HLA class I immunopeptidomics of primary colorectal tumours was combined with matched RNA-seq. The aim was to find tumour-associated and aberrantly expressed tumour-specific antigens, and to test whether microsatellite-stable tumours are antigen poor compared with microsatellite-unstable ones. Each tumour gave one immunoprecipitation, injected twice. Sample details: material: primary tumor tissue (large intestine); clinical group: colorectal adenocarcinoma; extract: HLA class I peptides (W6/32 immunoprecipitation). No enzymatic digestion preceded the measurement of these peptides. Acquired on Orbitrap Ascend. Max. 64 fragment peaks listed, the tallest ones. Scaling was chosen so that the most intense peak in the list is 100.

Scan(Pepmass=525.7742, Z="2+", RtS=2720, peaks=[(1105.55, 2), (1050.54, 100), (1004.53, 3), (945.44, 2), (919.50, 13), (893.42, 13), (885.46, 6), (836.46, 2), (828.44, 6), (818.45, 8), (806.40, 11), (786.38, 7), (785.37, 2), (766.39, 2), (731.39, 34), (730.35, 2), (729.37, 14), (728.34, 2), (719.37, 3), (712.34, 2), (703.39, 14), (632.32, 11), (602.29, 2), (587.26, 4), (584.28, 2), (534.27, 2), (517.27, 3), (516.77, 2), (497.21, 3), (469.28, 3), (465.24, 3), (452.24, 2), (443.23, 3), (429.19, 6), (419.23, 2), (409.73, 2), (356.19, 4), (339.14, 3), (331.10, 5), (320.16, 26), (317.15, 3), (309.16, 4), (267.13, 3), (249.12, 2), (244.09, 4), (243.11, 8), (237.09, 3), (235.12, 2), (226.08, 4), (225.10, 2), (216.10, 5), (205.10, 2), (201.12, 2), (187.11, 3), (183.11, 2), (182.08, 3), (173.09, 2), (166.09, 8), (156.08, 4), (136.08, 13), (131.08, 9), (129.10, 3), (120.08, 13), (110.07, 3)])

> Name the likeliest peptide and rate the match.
{"MTKRDVPGF": "firm"}

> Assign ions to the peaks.
- Imm-F, 120.08
- y1, 166.09
- a2, 205.10
- y3, 320.16
- y7(2+), 409.73
- y4, 419.23
- b8(2+), 443.23
- parent-H2O(2+), 516.77
- parent-NH3(2+), 517.27
- b5, 632.32
- a6, 703.39
- b6, 731.39
- y7, 818.45
- b7, 828.44
- b8, 885.46
- y8, 919.50
- parent, 1050.54
Apparently also in the isolation window: SAYQHPTTF (2+), giving y2 267.13, y4 465.24, b5 587.26, y5 602.29, y6 730.35, y7 893.42